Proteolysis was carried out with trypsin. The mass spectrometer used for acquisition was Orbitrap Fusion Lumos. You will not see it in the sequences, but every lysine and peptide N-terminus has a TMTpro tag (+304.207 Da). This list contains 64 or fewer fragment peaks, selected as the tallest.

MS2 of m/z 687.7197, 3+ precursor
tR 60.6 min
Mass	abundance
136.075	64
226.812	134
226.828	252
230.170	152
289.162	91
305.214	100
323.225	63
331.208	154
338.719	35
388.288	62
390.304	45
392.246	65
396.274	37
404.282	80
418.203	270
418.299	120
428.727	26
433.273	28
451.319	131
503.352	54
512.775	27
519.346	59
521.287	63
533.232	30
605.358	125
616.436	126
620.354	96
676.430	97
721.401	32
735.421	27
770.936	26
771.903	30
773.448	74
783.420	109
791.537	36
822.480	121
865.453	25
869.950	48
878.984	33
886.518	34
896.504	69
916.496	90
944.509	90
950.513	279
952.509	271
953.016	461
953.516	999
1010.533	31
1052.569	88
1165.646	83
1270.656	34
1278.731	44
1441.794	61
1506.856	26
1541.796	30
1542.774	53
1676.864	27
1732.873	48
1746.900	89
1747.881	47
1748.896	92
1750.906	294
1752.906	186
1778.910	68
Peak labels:
y3 289.16
y4 418.20
y5 533.23
y7 1052.57
y8 1165.65
y9 1278.73
y10 1441.79
y10++ 721.40
y11++ 770.94
b1 392.25
b2 521.29
b3 620.35
b4 783.42
b5 896.50
b9++ 822.48
immonium Y 136.08
cleaved tag 305.21
First choice: SEVYILSKDEGGR
Chance of being right: 99%
Not ruled out: none in contention
Elemental formula: C78[13C]14H151N19[15N]4O29; Share of listed intensity explained: 21%; Observed mass: 2060.137 Da; Specificity: one end was not made by the enzyme; Residues whose order the peaks leave open: S7-K8, G11-R13